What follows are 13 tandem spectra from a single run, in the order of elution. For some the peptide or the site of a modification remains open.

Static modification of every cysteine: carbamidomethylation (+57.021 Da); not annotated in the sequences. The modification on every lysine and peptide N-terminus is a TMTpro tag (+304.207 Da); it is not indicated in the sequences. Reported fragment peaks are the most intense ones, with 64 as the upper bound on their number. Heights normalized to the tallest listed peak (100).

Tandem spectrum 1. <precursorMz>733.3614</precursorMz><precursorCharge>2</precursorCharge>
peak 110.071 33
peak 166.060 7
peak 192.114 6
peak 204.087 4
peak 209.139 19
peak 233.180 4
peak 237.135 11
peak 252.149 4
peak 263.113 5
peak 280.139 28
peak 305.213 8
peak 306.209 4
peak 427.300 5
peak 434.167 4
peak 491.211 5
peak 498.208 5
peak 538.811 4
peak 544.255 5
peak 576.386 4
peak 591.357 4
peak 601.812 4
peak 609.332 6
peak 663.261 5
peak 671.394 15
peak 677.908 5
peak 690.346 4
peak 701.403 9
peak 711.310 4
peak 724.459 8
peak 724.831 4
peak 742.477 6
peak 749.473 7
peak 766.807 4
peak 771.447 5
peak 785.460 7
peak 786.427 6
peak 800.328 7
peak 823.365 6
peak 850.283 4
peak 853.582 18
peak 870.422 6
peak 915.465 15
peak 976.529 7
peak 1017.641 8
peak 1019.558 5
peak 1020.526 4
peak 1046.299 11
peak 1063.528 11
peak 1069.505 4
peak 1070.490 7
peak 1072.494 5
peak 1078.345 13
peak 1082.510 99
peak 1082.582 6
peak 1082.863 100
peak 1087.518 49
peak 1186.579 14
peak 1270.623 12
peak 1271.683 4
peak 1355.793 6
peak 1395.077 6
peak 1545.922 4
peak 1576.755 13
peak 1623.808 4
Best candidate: no peptide assigned

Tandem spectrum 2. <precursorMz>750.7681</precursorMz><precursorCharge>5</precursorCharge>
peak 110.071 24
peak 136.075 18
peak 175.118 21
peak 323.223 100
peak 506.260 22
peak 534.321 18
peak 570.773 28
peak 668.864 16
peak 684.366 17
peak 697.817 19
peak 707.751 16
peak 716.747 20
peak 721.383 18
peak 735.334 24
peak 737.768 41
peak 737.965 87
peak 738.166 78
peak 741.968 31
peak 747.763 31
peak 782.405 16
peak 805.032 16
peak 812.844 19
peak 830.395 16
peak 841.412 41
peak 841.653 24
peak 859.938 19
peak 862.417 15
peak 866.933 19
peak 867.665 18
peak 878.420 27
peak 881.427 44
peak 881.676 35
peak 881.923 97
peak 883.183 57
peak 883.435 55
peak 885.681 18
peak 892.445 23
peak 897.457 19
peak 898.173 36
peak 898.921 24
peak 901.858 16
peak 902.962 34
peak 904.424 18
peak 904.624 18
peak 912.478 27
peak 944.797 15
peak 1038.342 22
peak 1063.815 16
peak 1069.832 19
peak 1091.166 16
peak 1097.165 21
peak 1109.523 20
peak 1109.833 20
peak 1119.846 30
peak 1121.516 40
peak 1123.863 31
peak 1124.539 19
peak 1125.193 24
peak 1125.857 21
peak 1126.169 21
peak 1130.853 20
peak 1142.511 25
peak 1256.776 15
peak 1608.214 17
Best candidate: none found

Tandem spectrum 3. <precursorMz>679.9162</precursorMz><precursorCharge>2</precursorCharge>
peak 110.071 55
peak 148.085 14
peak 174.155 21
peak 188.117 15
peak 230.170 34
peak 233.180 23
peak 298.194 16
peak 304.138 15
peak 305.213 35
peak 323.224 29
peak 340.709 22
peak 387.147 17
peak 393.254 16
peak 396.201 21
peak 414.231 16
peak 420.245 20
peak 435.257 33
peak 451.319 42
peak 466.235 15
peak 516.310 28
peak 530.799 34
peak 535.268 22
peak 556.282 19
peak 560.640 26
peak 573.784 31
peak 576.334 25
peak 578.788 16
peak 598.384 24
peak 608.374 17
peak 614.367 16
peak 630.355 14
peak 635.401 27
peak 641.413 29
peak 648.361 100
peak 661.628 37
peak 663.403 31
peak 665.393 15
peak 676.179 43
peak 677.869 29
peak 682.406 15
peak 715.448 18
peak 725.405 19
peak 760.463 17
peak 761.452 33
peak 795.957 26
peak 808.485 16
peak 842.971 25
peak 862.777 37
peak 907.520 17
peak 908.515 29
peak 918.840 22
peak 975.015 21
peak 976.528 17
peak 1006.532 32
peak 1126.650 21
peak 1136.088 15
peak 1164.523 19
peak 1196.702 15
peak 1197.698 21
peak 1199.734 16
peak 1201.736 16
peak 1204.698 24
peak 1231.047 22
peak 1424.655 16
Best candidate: unidentified

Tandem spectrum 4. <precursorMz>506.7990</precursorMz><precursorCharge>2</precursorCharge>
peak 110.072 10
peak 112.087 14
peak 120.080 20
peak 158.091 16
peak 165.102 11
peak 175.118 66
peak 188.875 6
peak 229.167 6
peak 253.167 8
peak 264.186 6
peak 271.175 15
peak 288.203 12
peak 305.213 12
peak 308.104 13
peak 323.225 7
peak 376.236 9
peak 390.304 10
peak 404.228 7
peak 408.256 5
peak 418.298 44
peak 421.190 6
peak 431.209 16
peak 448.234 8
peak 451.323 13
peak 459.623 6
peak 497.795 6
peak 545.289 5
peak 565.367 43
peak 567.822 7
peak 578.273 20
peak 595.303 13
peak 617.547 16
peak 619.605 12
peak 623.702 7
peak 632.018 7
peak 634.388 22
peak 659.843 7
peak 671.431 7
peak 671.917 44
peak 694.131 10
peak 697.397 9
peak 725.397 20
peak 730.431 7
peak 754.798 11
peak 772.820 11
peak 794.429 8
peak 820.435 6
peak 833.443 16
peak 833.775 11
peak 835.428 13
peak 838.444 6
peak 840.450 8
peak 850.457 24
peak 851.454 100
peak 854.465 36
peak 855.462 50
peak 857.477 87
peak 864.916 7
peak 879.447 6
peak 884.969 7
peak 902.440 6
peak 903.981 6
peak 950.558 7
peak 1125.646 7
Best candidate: not identified

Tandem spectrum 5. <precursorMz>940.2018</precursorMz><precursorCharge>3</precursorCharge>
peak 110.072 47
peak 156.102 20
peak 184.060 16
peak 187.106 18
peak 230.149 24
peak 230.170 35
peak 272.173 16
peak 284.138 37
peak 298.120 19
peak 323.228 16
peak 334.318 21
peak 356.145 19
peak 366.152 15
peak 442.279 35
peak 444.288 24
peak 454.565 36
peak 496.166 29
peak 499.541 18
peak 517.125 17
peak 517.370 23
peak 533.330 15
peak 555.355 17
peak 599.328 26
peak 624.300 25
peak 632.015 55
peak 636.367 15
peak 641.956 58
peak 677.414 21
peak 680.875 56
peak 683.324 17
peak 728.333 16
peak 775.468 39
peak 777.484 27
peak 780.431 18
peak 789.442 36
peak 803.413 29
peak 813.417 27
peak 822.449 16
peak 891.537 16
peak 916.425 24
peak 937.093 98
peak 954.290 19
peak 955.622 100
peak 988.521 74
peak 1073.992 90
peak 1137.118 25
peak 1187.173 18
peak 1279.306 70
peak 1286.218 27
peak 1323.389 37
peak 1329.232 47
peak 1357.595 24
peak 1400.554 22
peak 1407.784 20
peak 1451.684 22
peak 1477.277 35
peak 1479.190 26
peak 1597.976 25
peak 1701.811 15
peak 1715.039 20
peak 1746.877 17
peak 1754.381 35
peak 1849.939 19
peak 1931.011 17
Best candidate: no confident match

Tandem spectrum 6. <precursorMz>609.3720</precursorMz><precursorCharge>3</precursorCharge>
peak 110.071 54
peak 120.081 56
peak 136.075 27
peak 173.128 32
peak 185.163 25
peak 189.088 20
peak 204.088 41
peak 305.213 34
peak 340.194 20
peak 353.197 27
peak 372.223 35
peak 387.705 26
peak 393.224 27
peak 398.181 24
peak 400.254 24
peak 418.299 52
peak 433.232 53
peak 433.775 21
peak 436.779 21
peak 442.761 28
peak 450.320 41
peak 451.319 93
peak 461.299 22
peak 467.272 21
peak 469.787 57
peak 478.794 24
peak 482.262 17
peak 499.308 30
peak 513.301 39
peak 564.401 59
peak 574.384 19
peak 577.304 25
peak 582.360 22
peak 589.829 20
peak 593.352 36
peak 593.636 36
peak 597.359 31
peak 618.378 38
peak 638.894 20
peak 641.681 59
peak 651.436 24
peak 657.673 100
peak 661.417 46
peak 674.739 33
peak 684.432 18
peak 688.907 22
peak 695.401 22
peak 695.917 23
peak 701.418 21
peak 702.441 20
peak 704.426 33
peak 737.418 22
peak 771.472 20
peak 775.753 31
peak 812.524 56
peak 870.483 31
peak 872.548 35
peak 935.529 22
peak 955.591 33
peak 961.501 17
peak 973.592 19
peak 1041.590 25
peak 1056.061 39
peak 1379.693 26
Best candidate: not identified

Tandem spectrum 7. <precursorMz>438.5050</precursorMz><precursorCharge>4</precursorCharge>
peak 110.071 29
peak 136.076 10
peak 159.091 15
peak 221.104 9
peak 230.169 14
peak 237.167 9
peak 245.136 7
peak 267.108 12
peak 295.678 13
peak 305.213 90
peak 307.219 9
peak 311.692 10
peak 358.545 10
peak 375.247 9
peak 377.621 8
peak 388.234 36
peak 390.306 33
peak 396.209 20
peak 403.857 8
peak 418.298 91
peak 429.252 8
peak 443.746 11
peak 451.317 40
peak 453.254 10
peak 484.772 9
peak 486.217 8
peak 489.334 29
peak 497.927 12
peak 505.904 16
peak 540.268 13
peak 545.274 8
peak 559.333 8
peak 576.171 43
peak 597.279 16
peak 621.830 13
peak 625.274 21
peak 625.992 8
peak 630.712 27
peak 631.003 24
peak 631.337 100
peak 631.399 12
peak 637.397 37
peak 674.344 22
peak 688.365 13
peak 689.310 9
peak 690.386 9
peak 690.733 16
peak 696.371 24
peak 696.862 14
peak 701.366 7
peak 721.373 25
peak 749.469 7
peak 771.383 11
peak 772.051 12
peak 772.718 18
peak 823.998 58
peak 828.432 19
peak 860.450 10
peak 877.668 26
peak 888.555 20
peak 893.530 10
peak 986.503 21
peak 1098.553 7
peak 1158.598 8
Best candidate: no confident match

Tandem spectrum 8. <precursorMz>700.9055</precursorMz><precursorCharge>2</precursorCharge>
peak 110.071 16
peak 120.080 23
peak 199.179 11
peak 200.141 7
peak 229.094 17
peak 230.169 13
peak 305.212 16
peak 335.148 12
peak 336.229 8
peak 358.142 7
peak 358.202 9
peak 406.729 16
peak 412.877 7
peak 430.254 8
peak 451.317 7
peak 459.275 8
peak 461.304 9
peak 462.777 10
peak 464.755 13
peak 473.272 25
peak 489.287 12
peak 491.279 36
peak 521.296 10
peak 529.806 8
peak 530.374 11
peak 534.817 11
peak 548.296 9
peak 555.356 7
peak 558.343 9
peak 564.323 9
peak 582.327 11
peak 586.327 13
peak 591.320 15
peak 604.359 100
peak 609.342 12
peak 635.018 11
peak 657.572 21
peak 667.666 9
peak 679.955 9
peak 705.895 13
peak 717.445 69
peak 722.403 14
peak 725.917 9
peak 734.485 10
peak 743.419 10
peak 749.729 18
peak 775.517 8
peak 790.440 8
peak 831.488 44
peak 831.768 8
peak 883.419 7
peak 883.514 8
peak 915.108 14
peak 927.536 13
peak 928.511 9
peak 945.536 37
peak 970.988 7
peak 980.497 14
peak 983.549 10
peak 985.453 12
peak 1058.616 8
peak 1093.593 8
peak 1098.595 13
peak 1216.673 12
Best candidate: no confident match

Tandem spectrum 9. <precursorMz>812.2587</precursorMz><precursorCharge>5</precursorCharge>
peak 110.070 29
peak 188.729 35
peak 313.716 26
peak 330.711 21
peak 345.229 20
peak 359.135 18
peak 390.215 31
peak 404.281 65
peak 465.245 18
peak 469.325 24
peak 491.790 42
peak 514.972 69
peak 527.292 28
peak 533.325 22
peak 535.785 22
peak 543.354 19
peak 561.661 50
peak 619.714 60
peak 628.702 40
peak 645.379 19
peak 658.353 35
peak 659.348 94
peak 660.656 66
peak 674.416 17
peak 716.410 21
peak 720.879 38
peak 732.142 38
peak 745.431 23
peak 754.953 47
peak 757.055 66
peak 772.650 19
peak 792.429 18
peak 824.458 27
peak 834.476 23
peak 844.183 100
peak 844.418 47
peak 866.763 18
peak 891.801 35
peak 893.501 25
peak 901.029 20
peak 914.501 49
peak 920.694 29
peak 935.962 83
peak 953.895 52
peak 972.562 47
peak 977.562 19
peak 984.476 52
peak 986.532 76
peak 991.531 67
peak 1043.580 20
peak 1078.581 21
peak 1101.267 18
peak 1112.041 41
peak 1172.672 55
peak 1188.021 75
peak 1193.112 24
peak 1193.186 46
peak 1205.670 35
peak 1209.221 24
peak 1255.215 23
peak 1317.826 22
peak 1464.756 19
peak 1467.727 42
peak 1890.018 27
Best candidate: unassigned

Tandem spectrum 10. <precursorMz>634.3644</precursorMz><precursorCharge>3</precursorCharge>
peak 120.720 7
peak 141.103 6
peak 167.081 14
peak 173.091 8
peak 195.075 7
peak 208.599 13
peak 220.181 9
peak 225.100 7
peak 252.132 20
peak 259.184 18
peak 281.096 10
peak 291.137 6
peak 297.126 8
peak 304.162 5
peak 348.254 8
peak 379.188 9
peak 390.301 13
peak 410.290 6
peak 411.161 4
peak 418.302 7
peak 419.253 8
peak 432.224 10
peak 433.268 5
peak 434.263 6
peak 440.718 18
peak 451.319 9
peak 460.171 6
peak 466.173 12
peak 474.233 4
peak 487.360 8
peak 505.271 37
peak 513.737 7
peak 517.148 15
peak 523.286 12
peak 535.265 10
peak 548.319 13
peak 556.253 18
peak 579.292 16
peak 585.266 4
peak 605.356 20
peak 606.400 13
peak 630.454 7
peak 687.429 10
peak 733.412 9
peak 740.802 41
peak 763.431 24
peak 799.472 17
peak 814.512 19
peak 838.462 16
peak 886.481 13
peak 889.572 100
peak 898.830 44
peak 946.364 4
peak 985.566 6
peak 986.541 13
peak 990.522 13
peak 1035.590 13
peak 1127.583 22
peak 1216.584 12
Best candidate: no peptide assigned

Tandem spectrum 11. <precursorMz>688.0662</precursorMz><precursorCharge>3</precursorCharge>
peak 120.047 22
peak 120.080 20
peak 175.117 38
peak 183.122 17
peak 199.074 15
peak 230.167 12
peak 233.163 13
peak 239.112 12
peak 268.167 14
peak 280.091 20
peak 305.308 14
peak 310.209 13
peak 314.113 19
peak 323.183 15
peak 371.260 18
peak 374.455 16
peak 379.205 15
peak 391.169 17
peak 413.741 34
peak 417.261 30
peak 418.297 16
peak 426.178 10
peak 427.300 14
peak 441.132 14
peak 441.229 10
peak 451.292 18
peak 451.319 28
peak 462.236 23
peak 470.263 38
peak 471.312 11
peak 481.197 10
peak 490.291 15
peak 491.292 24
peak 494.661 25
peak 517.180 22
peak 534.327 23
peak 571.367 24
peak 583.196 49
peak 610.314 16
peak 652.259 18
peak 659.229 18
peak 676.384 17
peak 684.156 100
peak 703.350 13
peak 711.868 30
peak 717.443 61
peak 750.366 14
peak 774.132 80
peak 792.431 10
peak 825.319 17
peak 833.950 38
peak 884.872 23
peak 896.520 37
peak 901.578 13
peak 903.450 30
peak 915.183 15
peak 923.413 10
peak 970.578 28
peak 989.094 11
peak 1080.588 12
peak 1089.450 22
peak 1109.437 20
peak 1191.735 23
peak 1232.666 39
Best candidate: GELLLALQQVFLEER (30%)
What each peak is:
120.080 → imm(F)
175.117 → y1+
717.443 → b4+
792.431 → y6+
901.578 → b6+
903.450 → y7-NH3+
1232.666 → y10+

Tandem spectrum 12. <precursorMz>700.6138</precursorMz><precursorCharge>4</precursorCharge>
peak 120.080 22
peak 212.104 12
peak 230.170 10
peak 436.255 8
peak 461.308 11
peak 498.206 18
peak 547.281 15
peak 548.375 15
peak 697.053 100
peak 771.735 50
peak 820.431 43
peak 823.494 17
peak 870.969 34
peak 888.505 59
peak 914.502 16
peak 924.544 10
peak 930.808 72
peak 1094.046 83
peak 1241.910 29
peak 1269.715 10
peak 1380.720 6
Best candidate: no peptide assigned

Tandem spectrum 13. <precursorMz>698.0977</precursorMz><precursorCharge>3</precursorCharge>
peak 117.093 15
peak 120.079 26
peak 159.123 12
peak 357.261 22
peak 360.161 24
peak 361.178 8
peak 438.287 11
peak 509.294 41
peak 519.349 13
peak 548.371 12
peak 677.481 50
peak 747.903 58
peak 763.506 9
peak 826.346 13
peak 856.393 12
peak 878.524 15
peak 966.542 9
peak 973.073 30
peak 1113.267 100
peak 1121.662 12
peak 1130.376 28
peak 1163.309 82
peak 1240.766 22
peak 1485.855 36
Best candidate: no reliable match

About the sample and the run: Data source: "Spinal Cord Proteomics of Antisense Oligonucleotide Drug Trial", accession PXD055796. Sample species: Homo sapiens. Sample conditions: run type: fraction series; material: spinal cord tissue; extract: high-pH reversed-phase peptide fraction; fraction: 25. Protease used: trypsin. Instrument: Orbitrap Astral, HCD.